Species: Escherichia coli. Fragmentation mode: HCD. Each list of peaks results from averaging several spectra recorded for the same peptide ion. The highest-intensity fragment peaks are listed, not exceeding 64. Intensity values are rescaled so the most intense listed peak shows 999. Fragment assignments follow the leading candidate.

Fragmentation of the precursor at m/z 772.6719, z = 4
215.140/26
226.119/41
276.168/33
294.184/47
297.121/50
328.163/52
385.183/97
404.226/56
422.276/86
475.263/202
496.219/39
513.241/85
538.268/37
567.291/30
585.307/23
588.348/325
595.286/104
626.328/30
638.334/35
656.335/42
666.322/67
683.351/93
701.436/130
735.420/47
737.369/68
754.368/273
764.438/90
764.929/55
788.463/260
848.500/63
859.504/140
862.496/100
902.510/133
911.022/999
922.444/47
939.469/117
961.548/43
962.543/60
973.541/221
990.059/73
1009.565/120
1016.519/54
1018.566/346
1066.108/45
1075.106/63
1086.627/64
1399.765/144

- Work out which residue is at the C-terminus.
  Arginine (R).

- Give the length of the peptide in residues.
  Residues: 31.

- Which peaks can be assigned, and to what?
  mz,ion
276.17,y2 +TR
404.23,y3 +Q
475.26,y4 +A
588.35,y5 +I
701.44,y6 +I
788.46,y7 +S
859.50,y8 +A
973.54,y9 +N
1086.63,y10 +L
1399.77,y13 +GQQ
764.44,y14^2 +K
862.50,y16^2 +PV
911.02,y17^2 +P
961.55,y18^2 +T
990.06,y19^2 +G
1018.57,y20^2 +G
1075.11,y21^2 +L
385.18,b4
513.24,b5 +Q
683.35,b7 +VA
939.47,b10 +AGQ
902.51,y17-NH3^2
1009.57,y20-H2O^2
1066.11,y21-H2O^2
297.12,b3-NH3
496.22,b5-NH3
595.29,b6-NH3
666.32,b7-NH3
737.37,b8-NH3
922.44,b10-NH3
294.18,internal-PPV
328.16,internal-AAGQ
422.28,internal-PPVK
764.93,y14^2 iso1

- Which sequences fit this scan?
  AQNAQVAAGQLGGTPPVKGQQLNASIIAQTR (99%)

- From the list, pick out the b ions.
  b4, b5, b7 and b10.

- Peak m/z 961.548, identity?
  Ion y18^2 is the peak at m/z 961.548: the last 18 residues (TPPVKGQQLNASIIAQTR), charge 2+.

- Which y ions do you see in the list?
  y2, y3, y4, y5, y6, y7, y8, y9, y10, y13, y14, y16, y17, y18, y19, y20 and y21.